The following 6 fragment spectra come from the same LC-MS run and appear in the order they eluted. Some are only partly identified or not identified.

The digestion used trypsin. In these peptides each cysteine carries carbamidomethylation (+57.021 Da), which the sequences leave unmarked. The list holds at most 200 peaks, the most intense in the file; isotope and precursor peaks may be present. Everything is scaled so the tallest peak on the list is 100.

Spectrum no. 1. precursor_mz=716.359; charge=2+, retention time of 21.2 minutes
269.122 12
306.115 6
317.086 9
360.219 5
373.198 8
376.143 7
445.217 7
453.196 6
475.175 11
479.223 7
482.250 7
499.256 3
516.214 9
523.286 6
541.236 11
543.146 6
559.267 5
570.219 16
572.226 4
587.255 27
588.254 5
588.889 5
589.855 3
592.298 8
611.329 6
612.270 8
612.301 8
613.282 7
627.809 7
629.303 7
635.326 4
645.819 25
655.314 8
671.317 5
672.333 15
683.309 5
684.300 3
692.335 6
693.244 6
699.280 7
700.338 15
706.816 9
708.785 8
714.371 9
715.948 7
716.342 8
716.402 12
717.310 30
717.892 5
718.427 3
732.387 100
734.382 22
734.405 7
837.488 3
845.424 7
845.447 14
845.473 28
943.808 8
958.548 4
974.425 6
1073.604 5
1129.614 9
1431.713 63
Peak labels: no assignments
Shortlist: no reliable match

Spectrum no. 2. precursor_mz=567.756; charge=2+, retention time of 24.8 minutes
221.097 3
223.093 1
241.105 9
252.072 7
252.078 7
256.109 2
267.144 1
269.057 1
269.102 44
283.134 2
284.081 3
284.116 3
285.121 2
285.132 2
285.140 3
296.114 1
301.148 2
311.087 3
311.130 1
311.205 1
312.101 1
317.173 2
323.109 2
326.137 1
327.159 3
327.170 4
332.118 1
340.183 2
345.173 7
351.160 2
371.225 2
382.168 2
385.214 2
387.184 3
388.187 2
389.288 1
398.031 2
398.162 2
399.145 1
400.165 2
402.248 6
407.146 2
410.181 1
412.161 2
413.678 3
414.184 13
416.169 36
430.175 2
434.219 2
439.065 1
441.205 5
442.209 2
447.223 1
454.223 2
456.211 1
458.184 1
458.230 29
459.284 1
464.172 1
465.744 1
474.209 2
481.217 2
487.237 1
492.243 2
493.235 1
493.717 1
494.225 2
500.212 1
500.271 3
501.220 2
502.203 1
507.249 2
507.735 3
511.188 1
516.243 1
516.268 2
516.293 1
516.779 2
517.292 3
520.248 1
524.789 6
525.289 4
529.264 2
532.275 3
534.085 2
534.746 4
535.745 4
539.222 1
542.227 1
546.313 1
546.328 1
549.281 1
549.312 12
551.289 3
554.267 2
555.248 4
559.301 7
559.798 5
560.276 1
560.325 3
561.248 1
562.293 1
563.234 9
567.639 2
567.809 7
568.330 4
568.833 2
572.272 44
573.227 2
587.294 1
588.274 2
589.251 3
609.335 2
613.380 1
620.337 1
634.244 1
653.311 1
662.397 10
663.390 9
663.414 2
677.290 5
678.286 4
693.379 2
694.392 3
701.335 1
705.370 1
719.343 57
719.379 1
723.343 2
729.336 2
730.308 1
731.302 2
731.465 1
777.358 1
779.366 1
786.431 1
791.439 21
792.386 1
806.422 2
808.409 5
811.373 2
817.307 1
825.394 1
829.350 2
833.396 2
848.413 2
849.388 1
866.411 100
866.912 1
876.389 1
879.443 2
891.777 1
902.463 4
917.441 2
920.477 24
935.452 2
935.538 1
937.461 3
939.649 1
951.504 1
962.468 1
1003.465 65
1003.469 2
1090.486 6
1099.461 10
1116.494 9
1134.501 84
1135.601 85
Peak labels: no assignments
Shortlist: unassigned

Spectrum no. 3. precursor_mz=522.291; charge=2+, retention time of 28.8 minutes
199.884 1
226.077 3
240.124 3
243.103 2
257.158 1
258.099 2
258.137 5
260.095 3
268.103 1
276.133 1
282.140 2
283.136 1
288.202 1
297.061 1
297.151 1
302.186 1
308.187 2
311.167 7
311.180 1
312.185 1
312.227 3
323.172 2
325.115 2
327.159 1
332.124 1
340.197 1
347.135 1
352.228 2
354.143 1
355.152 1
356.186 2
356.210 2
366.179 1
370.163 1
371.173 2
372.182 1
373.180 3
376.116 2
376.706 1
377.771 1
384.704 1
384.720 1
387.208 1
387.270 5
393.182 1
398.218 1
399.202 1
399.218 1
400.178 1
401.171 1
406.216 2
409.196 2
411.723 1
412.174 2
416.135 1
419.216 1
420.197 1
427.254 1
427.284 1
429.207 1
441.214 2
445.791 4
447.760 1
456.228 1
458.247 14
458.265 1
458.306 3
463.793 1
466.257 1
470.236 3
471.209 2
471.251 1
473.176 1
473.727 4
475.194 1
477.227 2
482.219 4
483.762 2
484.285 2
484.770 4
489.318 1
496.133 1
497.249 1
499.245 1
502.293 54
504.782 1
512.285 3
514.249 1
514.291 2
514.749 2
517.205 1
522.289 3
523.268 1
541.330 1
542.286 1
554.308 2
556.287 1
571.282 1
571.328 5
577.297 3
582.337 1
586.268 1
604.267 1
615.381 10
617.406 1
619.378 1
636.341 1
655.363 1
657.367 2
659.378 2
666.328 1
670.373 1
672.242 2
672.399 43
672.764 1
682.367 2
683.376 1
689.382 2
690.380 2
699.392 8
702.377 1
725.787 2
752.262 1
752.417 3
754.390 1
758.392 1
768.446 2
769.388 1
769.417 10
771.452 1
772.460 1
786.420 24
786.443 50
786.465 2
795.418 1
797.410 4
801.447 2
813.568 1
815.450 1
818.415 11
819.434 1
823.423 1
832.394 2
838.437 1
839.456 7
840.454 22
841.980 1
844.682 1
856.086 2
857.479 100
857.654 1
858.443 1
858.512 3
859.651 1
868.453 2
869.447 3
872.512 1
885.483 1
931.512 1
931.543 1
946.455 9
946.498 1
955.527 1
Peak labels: no assignments
Shortlist: unassigned

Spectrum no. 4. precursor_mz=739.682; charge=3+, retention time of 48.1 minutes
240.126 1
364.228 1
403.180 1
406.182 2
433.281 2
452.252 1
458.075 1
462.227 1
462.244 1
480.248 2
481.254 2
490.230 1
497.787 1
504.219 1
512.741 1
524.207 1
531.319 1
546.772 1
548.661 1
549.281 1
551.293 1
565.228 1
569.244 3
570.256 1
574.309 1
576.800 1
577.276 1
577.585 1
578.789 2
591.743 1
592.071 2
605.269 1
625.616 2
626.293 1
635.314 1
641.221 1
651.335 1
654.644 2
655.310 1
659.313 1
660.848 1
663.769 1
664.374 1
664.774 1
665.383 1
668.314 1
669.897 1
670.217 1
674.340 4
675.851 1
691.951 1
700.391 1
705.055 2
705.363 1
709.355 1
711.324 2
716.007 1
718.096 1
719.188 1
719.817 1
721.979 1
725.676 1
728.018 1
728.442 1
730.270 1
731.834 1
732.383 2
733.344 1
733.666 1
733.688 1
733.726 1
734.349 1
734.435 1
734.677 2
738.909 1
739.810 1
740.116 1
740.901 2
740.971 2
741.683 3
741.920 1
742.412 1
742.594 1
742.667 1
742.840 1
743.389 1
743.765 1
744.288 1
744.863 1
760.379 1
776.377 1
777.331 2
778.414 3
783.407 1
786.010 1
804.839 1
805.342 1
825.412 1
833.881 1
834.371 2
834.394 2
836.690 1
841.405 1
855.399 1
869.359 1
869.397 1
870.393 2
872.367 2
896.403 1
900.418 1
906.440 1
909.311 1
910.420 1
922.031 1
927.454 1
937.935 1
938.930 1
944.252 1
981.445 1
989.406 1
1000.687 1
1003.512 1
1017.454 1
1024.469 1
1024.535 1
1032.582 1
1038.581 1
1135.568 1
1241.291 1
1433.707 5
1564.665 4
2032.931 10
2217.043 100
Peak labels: no assignments
Shortlist: unassigned

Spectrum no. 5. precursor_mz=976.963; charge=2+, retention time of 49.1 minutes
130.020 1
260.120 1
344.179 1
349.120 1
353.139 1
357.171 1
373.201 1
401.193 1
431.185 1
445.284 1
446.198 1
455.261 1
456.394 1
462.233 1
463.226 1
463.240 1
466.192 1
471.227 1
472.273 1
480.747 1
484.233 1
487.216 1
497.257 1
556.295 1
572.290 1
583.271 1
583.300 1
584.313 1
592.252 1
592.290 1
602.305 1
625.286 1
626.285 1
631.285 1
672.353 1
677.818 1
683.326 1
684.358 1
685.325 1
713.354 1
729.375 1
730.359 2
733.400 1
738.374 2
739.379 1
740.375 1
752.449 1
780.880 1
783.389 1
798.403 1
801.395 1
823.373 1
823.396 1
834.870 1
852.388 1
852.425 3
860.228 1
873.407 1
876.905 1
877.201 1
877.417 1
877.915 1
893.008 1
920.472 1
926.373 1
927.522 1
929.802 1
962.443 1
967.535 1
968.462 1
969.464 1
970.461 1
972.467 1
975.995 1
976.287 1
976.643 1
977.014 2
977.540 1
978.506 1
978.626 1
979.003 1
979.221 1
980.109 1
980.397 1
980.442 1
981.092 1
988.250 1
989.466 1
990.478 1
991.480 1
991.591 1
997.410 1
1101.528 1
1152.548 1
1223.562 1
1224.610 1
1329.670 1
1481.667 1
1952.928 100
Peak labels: no assignments
Shortlist: no reliable match

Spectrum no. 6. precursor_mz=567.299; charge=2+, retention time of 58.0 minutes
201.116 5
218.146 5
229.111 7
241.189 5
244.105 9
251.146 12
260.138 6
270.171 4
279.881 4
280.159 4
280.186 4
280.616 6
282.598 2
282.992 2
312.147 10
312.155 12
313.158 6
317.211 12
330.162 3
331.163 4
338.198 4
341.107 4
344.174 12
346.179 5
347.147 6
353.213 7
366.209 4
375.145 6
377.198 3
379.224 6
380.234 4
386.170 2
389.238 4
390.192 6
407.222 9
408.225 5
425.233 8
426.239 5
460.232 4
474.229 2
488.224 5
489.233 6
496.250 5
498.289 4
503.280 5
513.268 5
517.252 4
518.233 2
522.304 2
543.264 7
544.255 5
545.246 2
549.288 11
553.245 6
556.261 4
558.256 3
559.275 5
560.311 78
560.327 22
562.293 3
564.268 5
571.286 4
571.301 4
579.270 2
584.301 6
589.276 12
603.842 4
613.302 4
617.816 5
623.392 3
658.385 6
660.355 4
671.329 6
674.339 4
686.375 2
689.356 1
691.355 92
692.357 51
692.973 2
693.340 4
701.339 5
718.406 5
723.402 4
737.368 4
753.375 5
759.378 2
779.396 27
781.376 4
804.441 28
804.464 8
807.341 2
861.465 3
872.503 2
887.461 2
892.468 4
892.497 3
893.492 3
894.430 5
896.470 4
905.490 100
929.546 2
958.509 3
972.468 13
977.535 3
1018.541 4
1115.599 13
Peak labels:
y2	218.146
b3-H2O	312.155
y3	317.211
b3	330.162
y6 2+	346.179
internal MGW	375.145
b4-H2O	425.233
y5	560.327
b6-H2O	613.302
y6-NH3	674.339
y6	691.355
y6 iso1	692.357
y7	804.441
y8-H2O	887.461
y8	905.490
Shortlist:
* EVTLMGWVAK: 80%